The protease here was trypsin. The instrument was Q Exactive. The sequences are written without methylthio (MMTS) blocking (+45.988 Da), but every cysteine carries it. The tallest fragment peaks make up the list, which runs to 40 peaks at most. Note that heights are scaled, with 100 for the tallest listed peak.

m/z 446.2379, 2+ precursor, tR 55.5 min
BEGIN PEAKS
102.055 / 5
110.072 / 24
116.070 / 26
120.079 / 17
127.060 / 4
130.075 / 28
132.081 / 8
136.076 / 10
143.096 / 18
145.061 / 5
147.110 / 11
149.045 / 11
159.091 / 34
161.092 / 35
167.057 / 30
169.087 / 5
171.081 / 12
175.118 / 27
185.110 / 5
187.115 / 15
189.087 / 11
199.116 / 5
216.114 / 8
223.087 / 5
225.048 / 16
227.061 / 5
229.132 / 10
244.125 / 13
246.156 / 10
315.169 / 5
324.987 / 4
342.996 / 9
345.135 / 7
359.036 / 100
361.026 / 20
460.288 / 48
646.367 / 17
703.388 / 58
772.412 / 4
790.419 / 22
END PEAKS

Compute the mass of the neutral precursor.
890.461 Da, from (m/z − 1.00728) × 2.

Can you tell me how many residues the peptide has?
8 residues in total.

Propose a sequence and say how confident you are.
  TSGWTIAR [99%]

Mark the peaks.
y6 at 703.388, y4 at 460.288, a2 at 161.092, immonium W at 159.091, y1 at 175.118, y7 at 790.419, y5 at 646.367, b2 at 189.087, y2-NH3 at 229.132, y2 at 246.156, y7-H2O at 772.412

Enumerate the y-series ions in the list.
y1, y2, y4, y5, y6 and y7.

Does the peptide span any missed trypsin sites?
Zero missed sites.

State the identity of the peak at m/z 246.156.
The peak at m/z 246.156 is y2: the last 2 residues (AR), charge 1+.